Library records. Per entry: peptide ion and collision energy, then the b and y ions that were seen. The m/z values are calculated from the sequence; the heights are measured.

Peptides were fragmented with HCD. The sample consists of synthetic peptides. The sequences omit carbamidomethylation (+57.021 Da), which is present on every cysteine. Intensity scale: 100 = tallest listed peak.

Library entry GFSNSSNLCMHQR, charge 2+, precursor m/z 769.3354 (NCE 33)
175.119 / 41 y1
205.097 / 49 b2
292.129 / 18 b3
303.178 / 58 y2
406.172 / 4 b4
440.236 / 67 y3
479.721 / 6 y7++
493.204 / 6 b5
523.237 / 10 y8++
566.753 / 18 y9++
571.277 / 54 y4
623.774 / 17 y10++
667.290 / 35 y11++
694.279 / 4 b7
731.308 / 100 y5
740.825 / 8 y12++
807.363 / 4 b8
844.392 / 52 y6
958.435 / 59 y7
967.394 / 3 b9
1045.467 / 86 y8
1132.499 / 66 y9
1246.542 / 26 y10
1333.574 / 27 y11

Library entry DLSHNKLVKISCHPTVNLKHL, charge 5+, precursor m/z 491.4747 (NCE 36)
132.102 / 100 y1
229.118 / 30 b2
255.674 / 3 y4++
269.161 / 90 y2
307.855 / 23 y8+++
312.695 / 3 y5++
316.150 / 2 b3
348.177 / 3 b6++
362.229 / 5 y6++
412.753 / 7 y7++
435.896 / 6 y11+++
453.209 / 5 b4
454.253 / 6 b8++
461.279 / 66 y8++
473.591 / 4 y12+++
510.340 / 8 y4
511.605 / 4 b13+++
516.289 / 14 y13+++
518.301 / 4 b9++
529.809 / 7 y9++
549.312 / 6 y14+++
567.252 / 7 b5
574.843 / 3 b10++
609.824 / 7 y10++
624.383 / 15 y5
648.676 / 4 b17+++
653.340 / 30 y11++
695.347 / 10 b6
698.374 / 7 b12++
709.882 / 18 y12++
723.451 / 9 y6
742.416 / 4 y19+++
766.904 / 8 b13++
773.930 / 6 y13++
824.499 / 9 y7
907.500 / 6 b8
921.552 / 9 y8

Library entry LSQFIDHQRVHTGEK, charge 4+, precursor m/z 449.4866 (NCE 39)
147.113 / 82 y1
201.123 / 28 b2
276.155 / 12 y2
276.156 / 12 y7+++
333.177 / 49 y3
413.730 / 4 y7++
434.225 / 76 y4
477.759 / 14 y8++
485.243 / 11 b8++
489.588 / 5 y12+++
546.289 / 100 y9++
550.278 / 4 b14+++
571.283 / 28 y5
603.802 / 63 y10++
660.344 / 31 y11++
670.352 / 16 y6
733.879 / 46 y12++
826.453 / 28 y7
841.420 / 4 b7
841.424 / 4 y14++
954.512 / 23 y8
1091.570 / 8 y9
1206.597 / 12 y10

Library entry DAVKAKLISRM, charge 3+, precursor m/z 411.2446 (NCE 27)
150.058 / 8 y1
187.071 / 31 b2
253.641 / 8 y4++
286.140 / 7 b3
310.183 / 5 y5++
363.729 / 15 b7++
374.231 / 4 y6++
393.191 / 71 y3
409.749 / 8 y7++
414.235 / 4 b4
420.271 / 4 b8++
473.797 / 63 y8++
485.272 / 15 b5
506.276 / 100 y4
523.331 / 85 y9++
558.850 / 15 y10++
613.367 / 17 b6
619.360 / 37 y5
726.451 / 6 b7
747.455 / 13 y6
818.492 / 21 y7

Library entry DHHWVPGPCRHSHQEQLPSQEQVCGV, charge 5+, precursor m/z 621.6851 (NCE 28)
118.086 / 41 y1
175.108 / 78 y2
253.093 / 57 b2
288.619 / 5 b4++
335.138 / 55 y3
338.154 / 9 b5++
390.152 / 36 b3
434.207 / 8 y4
535.241 / 11 b13+++
576.231 / 18 b4
577.927 / 9 b14+++
620.941 / 15 b15+++
663.628 / 96 b16+++
675.300 / 33 b5
701.322 / 100 b17+++
733.673 / 7 b18+++
762.684 / 22 b19+++
805.370 / 34 b20+++
848.384 / 22 b21+++
891.070 / 20 b22+++
926.427 / 8 b8
994.938 / 18 b16++
1051.480 / 50 b17++
1272.073 / 7 b21++

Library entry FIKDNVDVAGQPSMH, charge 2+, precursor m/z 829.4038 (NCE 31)
156.077 / 68 y1
261.160 / 6 b2
287.117 / 13 y2
374.149 / 5 y3
471.202 / 100 y4
471.211 / 100 y9++
504.282 / 16 b4
618.325 / 6 b5
656.282 / 24 y6
699.328 / 50 y13++
717.393 / 11 b6
727.319 / 26 y7
826.388 / 17 y8
832.420 / 8 b7
931.488 / 6 b8
941.415 / 41 y9
1002.525 / 5 b9
1040.483 / 11 y10
1154.526 / 11 y11
1187.605 / 11 b11
1269.553 / 22 y12
1397.648 / 10 y13
1502.731 / 5 b14

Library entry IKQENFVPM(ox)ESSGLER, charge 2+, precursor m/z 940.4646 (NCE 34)
175.119 / 22 y1
242.186 / 18 b2
304.162 / 2 y2
370.245 / 22 b3
474.267 / 5 y4
499.287 / 7 b4
511.235 / 5 y9++
561.299 / 4 y5
613.330 / 3 b5
648.331 / 23 y6
760.399 / 9 b6
777.374 / 10 y7
859.467 / 14 b7
883.923 / 4 y15++
924.409 / 4 y8
1021.462 / 100 y9
1120.530 / 16 y10
1267.599 / 9 y11
1381.642 / 7 y12
1510.684 / 8 y13
1638.743 / 3 y14

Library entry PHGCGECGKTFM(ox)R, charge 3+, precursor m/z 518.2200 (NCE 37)
175.119 / 30 y1
235.115 / 100 y3++
235.119 / 100 b2
458.212 / 21 y7++
469.223 / 18 y3
551.244 / 11 y9++
570.270 / 42 y4
631.260 / 12 y10++
638.235 / 13 b6
659.771 / 30 y11++
728.300 / 12 y12++
755.387 / 20 y6
855.287 / 10 b8

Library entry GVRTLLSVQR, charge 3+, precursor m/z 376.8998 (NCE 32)
157.097 / 21 b2
175.119 / 27 y1
201.627 / 2 y3++
207.627 / 1 b4++
264.169 / 1 b5++
303.178 / 37 y2
313.198 / 10 b3
402.246 / 24 y3
414.246 / 22 b4
477.790 / 1 b9++
486.801 / 4 y8++
489.278 / 100 y4
527.330 / 50 b5
602.362 / 12 y5
640.414 / 9 b6
727.446 / 5 b7

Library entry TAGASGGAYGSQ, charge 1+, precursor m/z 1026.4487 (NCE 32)
147.076 / 58 y1
173.092 / 14 b2
230.114 / 36 b3
234.108 / 64 y2
291.130 / 51 y3
301.151 / 28 b4
445.204 / 18 b6
454.193 / 100 y4
502.226 / 34 b7
525.230 / 14 y5
573.263 / 64 b8
639.273 / 19 y7
726.305 / 12 y8
736.326 / 29 b9
854.364 / 12 y10
880.380 / 14 b11

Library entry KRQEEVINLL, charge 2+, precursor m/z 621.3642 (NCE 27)
132.102 / 4 y1
245.186 / 21 y2
285.203 / 1 b2
336.177 / 2 b5++
359.229 / 7 y3
385.711 / 10 b6++
442.253 / 22 b7++
472.313 / 3 y4
499.275 / 100 b8++
555.817 / 74 b9++
671.347 / 13 b5
770.416 / 33 b6
883.500 / 60 b7
997.543 / 60 b8
1110.627 / 6 b9
1113.626 / 2 y9

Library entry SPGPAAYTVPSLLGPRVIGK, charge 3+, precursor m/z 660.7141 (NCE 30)
147.113 / 44 y1
159.113 / 6 y3++
185.092 / 45 b2
204.134 / 24 y2
242.114 / 20 b3
335.224 / 6 y6++
363.735 / 11 y7++
410.203 / 7 b5
420.277 / 14 y8++
481.241 / 16 b6
568.861 / 100 y11++
618.395 / 7 y12++
668.919 / 34 y13++
669.441 / 39 y6
726.462 / 49 y7
750.451 / 43 y14++
785.969 / 24 y15++
821.488 / 19 y16++
839.546 / 20 y8
844.420 / 32 b9
870.014 / 24 y17++
898.525 / 35 y18++
1136.715 / 42 y11

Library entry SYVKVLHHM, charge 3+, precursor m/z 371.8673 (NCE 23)
150.058 / 11 y1
251.103 / 19 b2
287.117 / 12 y2
382.715 / 12 y6++
424.176 / 14 y3
432.250 / 100 y7++
513.781 / 36 y8++
537.260 / 13 y4
636.329 / 25 y5
764.424 / 6 y6
827.477 / 6 b7